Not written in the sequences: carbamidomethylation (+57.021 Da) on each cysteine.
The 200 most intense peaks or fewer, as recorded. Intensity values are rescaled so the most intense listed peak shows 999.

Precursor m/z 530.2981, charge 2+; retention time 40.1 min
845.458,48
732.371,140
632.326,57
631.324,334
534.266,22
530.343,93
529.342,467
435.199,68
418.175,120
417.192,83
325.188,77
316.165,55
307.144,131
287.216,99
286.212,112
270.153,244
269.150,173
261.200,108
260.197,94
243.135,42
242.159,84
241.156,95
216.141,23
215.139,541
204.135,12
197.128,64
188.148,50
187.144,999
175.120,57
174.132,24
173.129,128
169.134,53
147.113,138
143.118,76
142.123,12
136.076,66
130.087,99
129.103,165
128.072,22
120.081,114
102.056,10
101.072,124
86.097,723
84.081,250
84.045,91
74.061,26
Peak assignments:
  187.14 a2
  86.10 immonium L/I
  215.14 b2
  631.32 y5
  84.08 immonium K-NH3
  129.10 y1-H2O
  732.37 y6
  147.11 y1
  307.14 y2
  101.07 immonium Q
  418.18 y3-NH3
  130.09 y1-NH3
  84.05 immonium Q-NH3
  417.19 y3-H2O
  325.19 internal PVQ
  435.20 y3
  197.13 b2-H2O
  632.33 y5 isotope
  316.17 y5(2+)
  188.15 a2 isotope
  845.46 y7
  74.06 a1
  216.14 b2 isotope
  534.27 y4
Candidate sequences:
1) TLITPVQCK [secure, 99%]
Modified residues: only the fixed ones
Molecular formula: C46H82N12O14S
Monoisotopic mass: 1058.5794 Da
Precursor mass error: +2.1 ppm
Backbone bonds with an ion: 7 of 8
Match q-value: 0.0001
Neutral mass: 1058.582 Da

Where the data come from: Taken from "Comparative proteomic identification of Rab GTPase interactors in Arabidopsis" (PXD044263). The sample derives from Arabidopsis thaliana. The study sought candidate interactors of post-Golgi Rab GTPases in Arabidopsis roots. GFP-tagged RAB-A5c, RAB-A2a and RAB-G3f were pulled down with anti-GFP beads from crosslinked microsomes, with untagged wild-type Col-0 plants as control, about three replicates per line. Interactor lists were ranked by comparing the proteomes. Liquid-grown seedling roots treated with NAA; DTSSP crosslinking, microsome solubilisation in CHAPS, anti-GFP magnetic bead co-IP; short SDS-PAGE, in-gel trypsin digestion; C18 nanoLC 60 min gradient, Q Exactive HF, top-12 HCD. Conditions of this sample: strain: Col-0; material: roots; treatment: naphthyl acetic acid; dose: 5 µM; time: 3 days after treatment (17 days growth); medium: 0.3x Murashige and Skoog, 1% sucrose, liquid; extract: anti-GFP co-immunoprecipitation of crosslinked microsomes. Proteolysis was carried out with trypsin.